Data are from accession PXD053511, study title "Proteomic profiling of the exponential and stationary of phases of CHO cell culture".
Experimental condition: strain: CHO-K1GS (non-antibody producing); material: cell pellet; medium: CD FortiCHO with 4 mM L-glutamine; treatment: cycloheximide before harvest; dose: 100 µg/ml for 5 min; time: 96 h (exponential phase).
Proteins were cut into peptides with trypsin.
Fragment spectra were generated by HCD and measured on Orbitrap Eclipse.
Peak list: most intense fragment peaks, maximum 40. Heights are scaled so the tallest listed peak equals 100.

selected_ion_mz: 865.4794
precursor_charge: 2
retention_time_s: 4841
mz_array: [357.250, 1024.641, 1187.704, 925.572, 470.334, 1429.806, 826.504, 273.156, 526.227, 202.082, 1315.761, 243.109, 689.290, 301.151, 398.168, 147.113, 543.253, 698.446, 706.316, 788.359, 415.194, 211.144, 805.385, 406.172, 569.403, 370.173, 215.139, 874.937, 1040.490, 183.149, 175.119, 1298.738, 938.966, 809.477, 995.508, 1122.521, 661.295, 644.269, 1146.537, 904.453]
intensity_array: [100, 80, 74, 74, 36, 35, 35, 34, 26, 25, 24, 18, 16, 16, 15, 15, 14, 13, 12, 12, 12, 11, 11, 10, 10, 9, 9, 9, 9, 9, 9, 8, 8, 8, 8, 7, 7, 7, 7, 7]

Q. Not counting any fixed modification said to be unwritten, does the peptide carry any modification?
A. Modifications to report: none.

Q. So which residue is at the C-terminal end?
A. Lysine, K.

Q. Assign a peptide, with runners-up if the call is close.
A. SGGVNQYVVQEVLPIK
P(correct): 99%

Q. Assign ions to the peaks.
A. 357.25 is y3; 1024.64 is y9; 1187.70 is y10; 925.57 is y8; 470.33 is y4; 1429.81 is y12; 826.50 is y7; 273.16 is a4; 526.23 is b6-NH3; 202.08 is b3; 1315.76 is y11; 243.11 is internal NQ; 689.29 is b7-NH3; 301.15 is b4; 398.17 is b5-NH3; 147.11 is y1; 543.25 is b6; 698.45 is y6; 706.32 is b7; 788.36 is b8-NH3; 415.19 is b5; 211.14 is internal LP; 805.39 is b8; 406.17 is internal NQY; 569.40 is y5; 183.15 is internal LP-CO; 1298.74 is y11-NH3; 809.48 is y7-NH3; 904.45 is b9

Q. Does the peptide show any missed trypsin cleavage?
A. No site was missed.